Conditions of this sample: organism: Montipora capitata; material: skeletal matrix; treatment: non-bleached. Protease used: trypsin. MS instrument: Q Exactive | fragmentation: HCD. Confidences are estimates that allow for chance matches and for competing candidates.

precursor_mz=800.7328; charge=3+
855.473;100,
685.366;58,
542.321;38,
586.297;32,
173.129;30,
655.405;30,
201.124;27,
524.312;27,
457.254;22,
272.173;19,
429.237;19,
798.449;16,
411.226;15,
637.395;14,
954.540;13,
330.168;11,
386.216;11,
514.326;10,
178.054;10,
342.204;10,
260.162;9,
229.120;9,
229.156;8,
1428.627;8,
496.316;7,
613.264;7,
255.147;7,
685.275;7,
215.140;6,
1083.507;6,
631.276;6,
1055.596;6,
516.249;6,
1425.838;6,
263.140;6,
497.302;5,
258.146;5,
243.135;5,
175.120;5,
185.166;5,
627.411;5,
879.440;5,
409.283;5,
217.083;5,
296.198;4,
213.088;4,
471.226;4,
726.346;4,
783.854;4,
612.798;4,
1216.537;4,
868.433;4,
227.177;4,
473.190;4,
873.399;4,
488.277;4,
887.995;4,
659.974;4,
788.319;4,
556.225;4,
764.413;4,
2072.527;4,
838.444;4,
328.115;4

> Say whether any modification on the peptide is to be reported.
No modifications to list.

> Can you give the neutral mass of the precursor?
First m/z − 1.00728, then × 3: 2399.177 Da.

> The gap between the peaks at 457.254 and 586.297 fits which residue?
The interval measures 129.043 and matches glutamate (E), residue mass 129.043.

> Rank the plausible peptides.
SIEWDLEDLDETVGIVEANPR
Conf.: good
Competing matches: none close

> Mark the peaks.
175.120 (y1) | 272.173 (y2) | 386.216 (y3) | 457.254 (y4) | 586.297 (y5) | 685.366 (y6) | 798.449 (y7) | 855.473 (y8) | 954.540 (y9) | 1055.596 (y10) | 201.124 (b2) | 330.168 (b3) | 516.249 (b4) | 631.276 (b5) | 873.399 (b7) | 1216.537 (b10) | 255.147 (y2-17) | 838.444 (y8-17) | 613.264 (b5-18) | 726.346 (b6-18) | 1083.507 (b9-18) | 1428.627 (b12-18) | 173.129 (a2) | 215.140 (IE-28 internal) | 229.120 (DL internal) | 243.135 (IE internal) | 258.146 (TVG internal) | 342.204 (IVE internal) | 473.190 (DLED internal)